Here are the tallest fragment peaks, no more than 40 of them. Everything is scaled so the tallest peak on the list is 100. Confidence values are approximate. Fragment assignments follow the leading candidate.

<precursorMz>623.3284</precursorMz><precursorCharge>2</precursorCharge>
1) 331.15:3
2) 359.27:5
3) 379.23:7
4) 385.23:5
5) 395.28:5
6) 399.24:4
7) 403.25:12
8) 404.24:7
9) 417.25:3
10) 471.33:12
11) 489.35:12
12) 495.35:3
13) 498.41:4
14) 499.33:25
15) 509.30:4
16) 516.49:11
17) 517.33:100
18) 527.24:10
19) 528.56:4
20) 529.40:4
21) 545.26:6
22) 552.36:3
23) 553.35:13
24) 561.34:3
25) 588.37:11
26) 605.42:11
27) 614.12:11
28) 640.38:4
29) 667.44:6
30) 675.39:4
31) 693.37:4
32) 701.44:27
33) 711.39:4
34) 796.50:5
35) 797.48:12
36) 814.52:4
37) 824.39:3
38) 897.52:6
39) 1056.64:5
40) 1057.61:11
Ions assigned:
517.33	y4
588.37	y5 +A
701.44	y6 +L
331.15	b3 +ESN
545.26	b5 +TI
499.33	y4-H2O
796.50	y7-H2O
797.48	y7-NH3
897.52	y8-H2O
527.24	b5-H2O
640.38	b6-H2O
711.39	b7-H2O
824.39	b8-H2O
614.12	prec-H2O 2+
Peptide matches:
* ESNTILAINDR, probability 90%
Mods: none | Elemental formula: C51H88N16O20 | Calculated mass: 1244.6361 Da | Mass error: +4.9 ppm | Intensity explained: 58% | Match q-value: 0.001 | Residues the ladder does not order: E1-N3, T4-I5, I8-R11

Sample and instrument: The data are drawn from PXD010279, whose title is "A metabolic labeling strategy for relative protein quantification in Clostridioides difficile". The sample analysed here came from Clostridioides difficile 630. Recorded for this sample: strain: 630Δerm; material: cells; extract: cytosolic protein fraction; medium: brain heart infusion (BHI) complex medium; time: late exponential phase; internal standard: 15N-labelled cells grown on 15N-CDCM. The protease used was trypsin. These are CID spectra acquired on LTQ Orbitrap Velos. Fragment masses are of low resolution, good to about 0.5 m/z.